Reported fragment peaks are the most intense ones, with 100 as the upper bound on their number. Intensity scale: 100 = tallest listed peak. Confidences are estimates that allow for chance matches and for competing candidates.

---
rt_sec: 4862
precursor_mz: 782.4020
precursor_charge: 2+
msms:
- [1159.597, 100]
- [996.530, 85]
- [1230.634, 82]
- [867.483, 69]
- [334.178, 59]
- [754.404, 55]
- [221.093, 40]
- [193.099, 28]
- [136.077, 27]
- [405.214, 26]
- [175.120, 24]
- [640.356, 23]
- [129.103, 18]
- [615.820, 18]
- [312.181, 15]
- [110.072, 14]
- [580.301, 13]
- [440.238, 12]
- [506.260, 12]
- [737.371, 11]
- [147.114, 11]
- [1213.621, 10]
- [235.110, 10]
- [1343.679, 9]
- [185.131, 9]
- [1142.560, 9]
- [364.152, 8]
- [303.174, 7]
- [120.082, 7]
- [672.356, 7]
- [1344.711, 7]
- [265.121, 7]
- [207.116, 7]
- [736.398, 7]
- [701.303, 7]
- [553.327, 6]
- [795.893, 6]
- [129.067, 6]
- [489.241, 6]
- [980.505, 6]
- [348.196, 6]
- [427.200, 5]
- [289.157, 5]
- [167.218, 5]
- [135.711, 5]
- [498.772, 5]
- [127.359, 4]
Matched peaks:
175.120 → y1 +R
312.181 → y2 +H
440.238 → y3 +Q
553.327 → y4 +L
640.356 → y5 +S
754.404 → y6 +N
867.483 → y7 +L
996.530 → y8 +E
498.772 → y8 2+
1159.597 → y9 +Y
580.301 → y9 2+
1230.634 → y10 +A
615.820 → y10 2+
672.356 → y11 2+ +I
221.093 → b2 +GY
334.178 → b3 +I
405.214 → b4 +A
736.398 → y6-H2O
737.371 → y6-NH3
1142.560 → y9-NH3
1213.621 → y10-NH3
193.099 → a2
185.131 → int. IA
207.116 → int. AY-CO
235.110 → int. AY
348.196 → int. YIA
364.152 → int. AYE
110.072 → imm. H
136.077 → imm. Y
Ranked matches:
1. GYIAYELNSLQHR (99%)
Mods: none
Chemical formula: C70H106N20O21
Calculated monoisotopic mass: 1562.7841 Da
Precursor error: +3.4 ppm
Cleavages seen: 11 of 12
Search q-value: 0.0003
Protein match: Acetyl-CoA carboxylase 2 (ACACB, O00763)
Species: Homo sapiens
Measured neutral mass: 1562.789 Da

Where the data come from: Taxonomy: Homo sapiens. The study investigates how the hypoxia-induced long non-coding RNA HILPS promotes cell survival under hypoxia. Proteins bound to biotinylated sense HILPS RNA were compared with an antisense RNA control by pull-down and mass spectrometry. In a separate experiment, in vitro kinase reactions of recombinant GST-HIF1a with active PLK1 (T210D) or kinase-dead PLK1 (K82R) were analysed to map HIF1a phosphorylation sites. Sample details: material: RNA pull-down eluate; treatment: bait: biotinylated antisense HILPS RNA (control). Digestion was done with trypsin. Precursors were fragmented using HCD; instrument: Q Exactive.